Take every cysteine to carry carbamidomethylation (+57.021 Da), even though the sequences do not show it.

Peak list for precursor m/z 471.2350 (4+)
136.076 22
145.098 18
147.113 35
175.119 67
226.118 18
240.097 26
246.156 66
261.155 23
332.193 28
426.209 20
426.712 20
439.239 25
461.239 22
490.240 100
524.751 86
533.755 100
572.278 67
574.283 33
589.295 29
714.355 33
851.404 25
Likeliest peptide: QRADTAAHQSVQQEANK (0.99)
Mods: none
Formula: C75H124N28O29
Matched intensity: 72%
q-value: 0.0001
Observed mass: 1880.911 Da
Residues whose order the peaks leave open: Q1-T5, V11-Q12
Assigned peaks:
147.113 → y1
261.155 → y2
332.193 → y3
426.209 → b8 2+
426.712 → b8 2+ M+1
461.239 → y4
490.240 → b9 2+
524.751 → b10-H2O 2+
533.755 → b10 2+
572.278 → b5
574.283 → b11-H2O 2+
589.295 → y5
714.355 → b7
851.404 → b8

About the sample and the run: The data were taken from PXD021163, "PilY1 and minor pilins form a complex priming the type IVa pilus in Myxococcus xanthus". The specimen is from Myxococcus xanthus DK 1622. Experimental condition: strain: DK1622 derivative. Proteins were cut into peptides with trypsin. Acquisition instrument: Q Exactive.